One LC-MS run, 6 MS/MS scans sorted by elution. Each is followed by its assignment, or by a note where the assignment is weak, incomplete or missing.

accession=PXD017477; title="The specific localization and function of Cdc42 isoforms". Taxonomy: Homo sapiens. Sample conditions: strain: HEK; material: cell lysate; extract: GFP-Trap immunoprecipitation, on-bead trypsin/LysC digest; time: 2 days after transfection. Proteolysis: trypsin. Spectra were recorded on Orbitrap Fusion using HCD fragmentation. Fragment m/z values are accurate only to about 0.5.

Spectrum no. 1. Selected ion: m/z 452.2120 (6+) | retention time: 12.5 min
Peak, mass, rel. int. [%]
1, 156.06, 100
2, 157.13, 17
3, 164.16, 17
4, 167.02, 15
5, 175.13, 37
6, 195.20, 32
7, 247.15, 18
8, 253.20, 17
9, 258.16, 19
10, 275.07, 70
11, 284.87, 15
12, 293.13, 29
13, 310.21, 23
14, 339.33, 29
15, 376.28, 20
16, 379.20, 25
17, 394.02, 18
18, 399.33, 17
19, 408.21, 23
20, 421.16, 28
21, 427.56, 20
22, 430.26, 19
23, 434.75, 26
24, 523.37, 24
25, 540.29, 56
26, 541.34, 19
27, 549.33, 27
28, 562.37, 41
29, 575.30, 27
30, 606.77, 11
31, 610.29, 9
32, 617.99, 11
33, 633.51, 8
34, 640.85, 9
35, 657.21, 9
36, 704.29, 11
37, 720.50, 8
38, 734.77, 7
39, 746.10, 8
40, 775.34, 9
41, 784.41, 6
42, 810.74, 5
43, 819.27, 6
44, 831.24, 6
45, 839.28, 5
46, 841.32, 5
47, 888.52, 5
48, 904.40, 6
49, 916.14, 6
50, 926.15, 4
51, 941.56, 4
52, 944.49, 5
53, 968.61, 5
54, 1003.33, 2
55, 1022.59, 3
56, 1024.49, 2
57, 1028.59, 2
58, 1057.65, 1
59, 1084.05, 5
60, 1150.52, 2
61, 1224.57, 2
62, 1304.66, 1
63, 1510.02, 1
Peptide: GHDHRGPPPHEHRGHDGPGHGGGGHR with an M+1 precursor, probability 99%
Explained intensity: 44%
Cleavages seen: 12 of 25
Protein match: Serine/threonine-protein phosphatase 1 regulatory subunit 10 (PPP1R10, Q96QC0)
Residues: 869-894
What each peak is: 156.06 [b3++], 540.29 [y6], 175.13 [y1], 195.20 [b2], 339.33 [y7++], 575.30 [a5], 379.20 [b7++], 523.37 [y6-NH3 or b14+++], 310.21 [b3], 408.21 [y4-H2O], 541.34 [y6 iso1], 167.02 [a2], 775.34 [b14-H2O++], 746.10 [y15++], 784.41 [b14++], 831.24 [y9], 888.52 [y10], 810.74 [y16++], 1024.49 [y20++]

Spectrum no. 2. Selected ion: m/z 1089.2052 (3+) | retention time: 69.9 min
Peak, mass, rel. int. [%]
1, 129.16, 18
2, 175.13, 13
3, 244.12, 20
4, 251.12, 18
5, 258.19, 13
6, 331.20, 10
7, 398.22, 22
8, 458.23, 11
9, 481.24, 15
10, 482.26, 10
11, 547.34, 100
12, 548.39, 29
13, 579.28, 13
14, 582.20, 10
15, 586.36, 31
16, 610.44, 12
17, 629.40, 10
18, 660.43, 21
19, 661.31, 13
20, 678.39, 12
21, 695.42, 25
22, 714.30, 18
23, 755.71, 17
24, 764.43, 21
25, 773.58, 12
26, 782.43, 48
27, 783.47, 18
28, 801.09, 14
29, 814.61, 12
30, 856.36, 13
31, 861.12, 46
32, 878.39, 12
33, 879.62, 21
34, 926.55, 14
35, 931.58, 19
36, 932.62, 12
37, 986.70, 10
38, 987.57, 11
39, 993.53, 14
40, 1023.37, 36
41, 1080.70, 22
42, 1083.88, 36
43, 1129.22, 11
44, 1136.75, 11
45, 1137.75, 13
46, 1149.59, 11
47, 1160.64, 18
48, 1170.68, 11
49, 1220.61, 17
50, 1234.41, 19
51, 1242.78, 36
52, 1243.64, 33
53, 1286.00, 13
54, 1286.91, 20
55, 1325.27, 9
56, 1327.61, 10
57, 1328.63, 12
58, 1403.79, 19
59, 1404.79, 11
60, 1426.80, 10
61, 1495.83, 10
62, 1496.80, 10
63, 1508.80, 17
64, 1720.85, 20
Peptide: PGPTQTLSPNGENNNDIIQDNN[+0.9840]GTIIPFRK, probability 75% or PGPTQTLSPNGENNNDIIQDN[+0.9840]NGTIIPFRK, probability 10%
These differ only in where the modification sits.
Protein match: Microtubule-associated protein RP/EB family member 2 (MAPRE2, Q15555)
Residues: 2-31
What each peak is (top candidate): 547.34 [y4], 782.43 [b8], 1242.78 [y22++], 548.39 [y4 iso1], 695.42 [b7], 660.43 [y5], 879.62 [b9], 764.43 [b8-H2O], 931.58 [y8], 1403.79 [y12], 783.47 [b8 iso1], 1160.64 [y10], 129.16 [y1-H2O], 481.24 [b5], 993.53 [b10], 1286.00 [y23++], 932.62 [y8 iso1], 678.39 [b7-NH3], 773.58 [y6], 1404.79 [y12 iso1]

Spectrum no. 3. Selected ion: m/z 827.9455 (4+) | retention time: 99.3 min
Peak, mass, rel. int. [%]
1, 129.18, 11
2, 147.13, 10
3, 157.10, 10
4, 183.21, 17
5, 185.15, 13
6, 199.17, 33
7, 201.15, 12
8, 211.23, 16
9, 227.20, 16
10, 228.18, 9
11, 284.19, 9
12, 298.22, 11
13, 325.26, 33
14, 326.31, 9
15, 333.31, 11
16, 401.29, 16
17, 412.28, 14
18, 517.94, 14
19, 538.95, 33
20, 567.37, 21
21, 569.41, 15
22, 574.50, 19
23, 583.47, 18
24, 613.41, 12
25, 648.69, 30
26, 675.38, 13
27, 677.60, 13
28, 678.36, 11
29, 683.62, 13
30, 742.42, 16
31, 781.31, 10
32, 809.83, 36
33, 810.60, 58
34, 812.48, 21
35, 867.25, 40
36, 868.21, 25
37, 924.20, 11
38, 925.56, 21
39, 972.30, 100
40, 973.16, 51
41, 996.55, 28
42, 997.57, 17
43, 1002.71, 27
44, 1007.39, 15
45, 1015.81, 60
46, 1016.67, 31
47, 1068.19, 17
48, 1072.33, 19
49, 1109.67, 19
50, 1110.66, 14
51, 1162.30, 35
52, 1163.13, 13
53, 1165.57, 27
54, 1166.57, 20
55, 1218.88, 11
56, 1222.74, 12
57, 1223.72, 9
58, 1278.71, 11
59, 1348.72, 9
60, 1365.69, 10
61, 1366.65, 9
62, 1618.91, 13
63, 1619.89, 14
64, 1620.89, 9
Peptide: LLGTQHGEGNSALSPLNPGELLIALHNIDSVK with an M+1 precursor, probability 45% or LLGTQHGEGNSALSPLN[+0.9840]PGELLIALHNIDSVK, probability 35%
A deamidated peptide is hard to tell from a heavier isotope of the unmodified one.
What each peak is (top candidate): 972.30 [y18++], 1015.81 [y19++], 867.25 [y16++], 199.17 [a2], 648.69 [y18+++], 996.55 [y9], 1165.57 [b12], 812.48 [y7], 925.56 [y8], 1166.57 [b12 iso1], 1109.67 [y10], 1072.33 [y20++], 583.47 [b12++], 997.57 [y9 iso1], 227.20 [b2], 1619.89 [y15 iso1], 1110.66 [y10 iso1], 677.60 [y19+++], 1618.91 [y15], 675.38 [y6], 683.62 [b14++], 1222.74 [y11], 1278.71 [b13], 333.31 [y3], 129.18 [y1-H2O], 147.13 [y1], 1365.69 [b14], 1223.72 [y11 iso1], 1366.65 [b14 iso1], 284.19 [b3], 1348.72 [b14-NH3]

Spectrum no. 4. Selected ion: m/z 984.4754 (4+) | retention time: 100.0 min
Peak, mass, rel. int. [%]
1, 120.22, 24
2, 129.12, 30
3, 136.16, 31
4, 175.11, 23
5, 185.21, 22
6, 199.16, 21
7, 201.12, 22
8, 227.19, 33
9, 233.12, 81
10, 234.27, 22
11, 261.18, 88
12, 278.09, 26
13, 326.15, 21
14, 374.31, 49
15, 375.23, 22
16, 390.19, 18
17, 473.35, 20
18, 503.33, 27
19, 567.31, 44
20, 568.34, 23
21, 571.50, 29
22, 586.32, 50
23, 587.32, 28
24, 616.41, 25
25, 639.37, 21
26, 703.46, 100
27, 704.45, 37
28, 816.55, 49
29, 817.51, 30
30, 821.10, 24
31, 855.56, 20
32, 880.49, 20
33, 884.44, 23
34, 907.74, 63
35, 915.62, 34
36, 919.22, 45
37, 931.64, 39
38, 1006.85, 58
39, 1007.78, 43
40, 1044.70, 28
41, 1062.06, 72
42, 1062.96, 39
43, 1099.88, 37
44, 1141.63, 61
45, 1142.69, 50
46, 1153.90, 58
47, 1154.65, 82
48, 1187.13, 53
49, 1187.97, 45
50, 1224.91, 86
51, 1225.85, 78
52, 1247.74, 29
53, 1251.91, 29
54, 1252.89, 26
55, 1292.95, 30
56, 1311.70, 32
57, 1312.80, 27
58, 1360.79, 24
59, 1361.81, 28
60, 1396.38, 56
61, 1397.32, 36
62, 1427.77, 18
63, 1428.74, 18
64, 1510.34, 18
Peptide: FLLVYLHGDDHQDSDEFCR[+0.9840]NTLCAPEVISLINTR, probability 30% or FLLVYLHGDDHQDSDEFCRN[+0.9840]TLCAPEVISLINTR, probability 20% or FLLVYLHGDDHQ[+0.9840]DSDEFCRNTLCAPEVISLINTR, probability 15% or FLLVYLHGDDHQDSDEFCRNTLCAPEVISLINTR with an M+1 precursor, probability 10%
What each peak is (top candidate): 703.46 [y6], 261.18 [b2], 233.12 [a2], 1141.63 [y10], 1142.69 [y10 iso1], 816.55 [y7], 374.31 [b3], 704.45 [y6 iso1], 915.62 [y8], 136.16 [imm(Y)], 817.51 [y7 iso1], 571.50 [y10++], 1044.70 [y9], 503.33 [y4], 616.41 [y5], 821.10 [b14++], 175.11 [y1], 473.35 [b4], 390.19 [y3]

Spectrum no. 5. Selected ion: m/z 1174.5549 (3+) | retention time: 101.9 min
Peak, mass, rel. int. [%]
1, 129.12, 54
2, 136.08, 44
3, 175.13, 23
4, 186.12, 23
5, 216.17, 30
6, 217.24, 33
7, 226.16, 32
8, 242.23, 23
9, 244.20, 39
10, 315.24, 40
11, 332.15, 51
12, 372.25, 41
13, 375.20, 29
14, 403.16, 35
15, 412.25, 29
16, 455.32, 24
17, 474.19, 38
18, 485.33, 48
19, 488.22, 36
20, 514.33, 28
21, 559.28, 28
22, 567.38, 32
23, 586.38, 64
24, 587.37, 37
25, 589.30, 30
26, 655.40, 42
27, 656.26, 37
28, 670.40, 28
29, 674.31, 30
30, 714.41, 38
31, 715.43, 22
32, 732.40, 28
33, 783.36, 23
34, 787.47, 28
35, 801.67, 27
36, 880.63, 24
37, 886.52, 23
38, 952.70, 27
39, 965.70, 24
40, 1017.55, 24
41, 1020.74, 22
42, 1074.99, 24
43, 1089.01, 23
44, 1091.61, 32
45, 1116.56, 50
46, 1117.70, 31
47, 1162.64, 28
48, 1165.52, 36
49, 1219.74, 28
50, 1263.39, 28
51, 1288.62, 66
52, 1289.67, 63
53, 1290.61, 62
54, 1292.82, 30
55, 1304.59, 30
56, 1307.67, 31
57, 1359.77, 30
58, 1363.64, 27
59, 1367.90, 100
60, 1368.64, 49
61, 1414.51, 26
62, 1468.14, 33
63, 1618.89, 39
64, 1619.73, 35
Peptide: ICDVGVSLPLDEN[+0.9840]MTVTDPEACYIGTEPWKPK, probability 35%
What each peak is: 129.12 [y1-H2O], 332.15 [b3], 136.08 [imm(Y)], 655.40 [y5], 372.25 [y3], 244.20 [y2], 1618.89 [y14], 488.22 [b5], 1619.73 [y14 iso1], 1468.14 [y26++], 217.24 [b2], 226.16 [y2-H2O], 674.31 [b7], 216.17 [b4++], 1304.59 [y11-NH3], 1263.39 [y22++], 559.28 [a6], 787.47 [b8], 952.70 [b18++], 1074.99 [y19-NH3++ or y19-H2O++]

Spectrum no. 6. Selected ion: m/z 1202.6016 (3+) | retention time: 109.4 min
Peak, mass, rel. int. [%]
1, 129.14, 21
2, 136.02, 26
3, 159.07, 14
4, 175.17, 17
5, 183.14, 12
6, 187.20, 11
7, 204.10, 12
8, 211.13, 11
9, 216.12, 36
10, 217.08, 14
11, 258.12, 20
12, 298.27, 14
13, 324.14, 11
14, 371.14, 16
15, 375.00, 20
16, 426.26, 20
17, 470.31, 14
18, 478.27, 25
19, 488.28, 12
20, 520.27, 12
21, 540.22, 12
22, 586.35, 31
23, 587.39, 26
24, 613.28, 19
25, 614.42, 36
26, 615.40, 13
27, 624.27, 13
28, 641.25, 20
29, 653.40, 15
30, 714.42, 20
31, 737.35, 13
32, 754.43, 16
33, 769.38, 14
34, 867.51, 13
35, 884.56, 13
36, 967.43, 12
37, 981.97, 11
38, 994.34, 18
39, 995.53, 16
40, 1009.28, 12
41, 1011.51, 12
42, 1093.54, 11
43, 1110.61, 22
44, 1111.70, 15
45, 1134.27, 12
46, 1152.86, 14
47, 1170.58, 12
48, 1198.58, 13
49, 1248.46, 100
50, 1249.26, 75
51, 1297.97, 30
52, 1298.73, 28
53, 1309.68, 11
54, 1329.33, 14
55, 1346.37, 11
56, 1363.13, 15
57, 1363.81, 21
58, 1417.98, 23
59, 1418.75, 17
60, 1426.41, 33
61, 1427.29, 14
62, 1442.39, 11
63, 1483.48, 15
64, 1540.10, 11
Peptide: TNFDYLQEVPILTLDVNEDFKDKYESLVEK with an M+1 precursor, probability 25% or TNFDYLQEVPILTLDVN[+0.9840]EDFKDKYESLVEK, probability 20% or TNFDYLQ[+0.9840]EVPILTLDVNEDFKDKYESLVEK, probability 20%
What each peak is (top candidate): 1248.46 [y21++ or b21++], 216.12 [b2], 1426.41 [y24++], 1297.97 [y22++], 136.02 [imm(Y)], 478.27 [b4], 129.14 [y1-H2O], 641.25 [b5], 613.28 [a5], 754.43 [b6], 995.53 [y8], 653.40 [y16+++], 470.31 [y4-H2O], 867.51 [y7], 737.35 [b6-NH3], 624.27 [b5-NH3], 1134.27 [y19-H2O++], 1011.51 [b8], 488.28 [y4], 1442.39 [b24-H2O++], 1093.54 [b9-NH3 or y9-NH3]